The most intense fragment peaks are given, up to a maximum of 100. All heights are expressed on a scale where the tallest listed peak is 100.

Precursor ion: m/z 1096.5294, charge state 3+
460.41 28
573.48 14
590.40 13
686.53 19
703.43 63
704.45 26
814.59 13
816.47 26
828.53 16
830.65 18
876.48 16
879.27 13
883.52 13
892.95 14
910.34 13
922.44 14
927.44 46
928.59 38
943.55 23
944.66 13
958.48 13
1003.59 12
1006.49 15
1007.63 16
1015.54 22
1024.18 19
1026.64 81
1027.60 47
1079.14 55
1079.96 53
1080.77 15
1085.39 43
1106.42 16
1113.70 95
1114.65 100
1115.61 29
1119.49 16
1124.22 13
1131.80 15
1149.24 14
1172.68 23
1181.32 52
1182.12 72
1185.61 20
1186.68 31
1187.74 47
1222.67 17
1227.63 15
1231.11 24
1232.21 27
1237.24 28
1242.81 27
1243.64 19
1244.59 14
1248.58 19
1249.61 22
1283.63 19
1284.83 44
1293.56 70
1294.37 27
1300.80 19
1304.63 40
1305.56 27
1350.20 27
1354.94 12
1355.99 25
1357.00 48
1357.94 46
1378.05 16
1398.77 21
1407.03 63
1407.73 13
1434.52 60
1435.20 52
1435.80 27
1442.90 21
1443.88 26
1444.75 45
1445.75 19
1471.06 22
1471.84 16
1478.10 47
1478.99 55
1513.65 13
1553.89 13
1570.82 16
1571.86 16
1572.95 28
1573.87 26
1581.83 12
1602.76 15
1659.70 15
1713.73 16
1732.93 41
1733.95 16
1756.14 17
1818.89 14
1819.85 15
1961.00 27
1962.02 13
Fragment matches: 590.40 (y5); 703.43 (y6 +L); 816.47 (y7 +I); 1026.64 (y9 +PL); 1113.70 (y10 +S); 1242.81 (y11 +E); 1355.99 (y12 +L); 1471.06 (y13 +D); 1124.22 (y20^2+); 1181.32 (y21^2+ +N); 1304.63 (y23^2+ +FV); 1434.52 (y25^2+ +PY); 1478.10 (y26^2+ +S); 828.53 (b7); 927.44 (b8 +V); 1283.63 (b11 +NNQ); 1398.77 (b12 +D); 1659.70 (b14 +NM(+15.99)); 830.65 (b14^2+); 1131.80 (b20^2+); 1293.56 (b23^2+ +PLI); 1079.14 (b19-H2O^2+); 1227.63 (b22-H2O^2+); 704.45 (y6 13C); 1027.60 (y9 13C); 1243.64 (y11 13C)
Proposed peptide: GYLSPYFVNNQDNM(+15.99)SADLESPLILLNESK
Certainty: 99%
Modifications: oxidation on M14 | Molecular formula: C145H223N35O50S | Bond coverage: 17 of 28 | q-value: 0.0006 | Observed mass: 3286.566 Da

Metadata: Species listed for the study: Bathymodiolus thermophilus and Bathymodiolus azoricus. Experimental condition: material: gill tissue. Protein digestion was performed with trypsin. Fragments were measured at unit resolution, so match them within 0.5 m/z.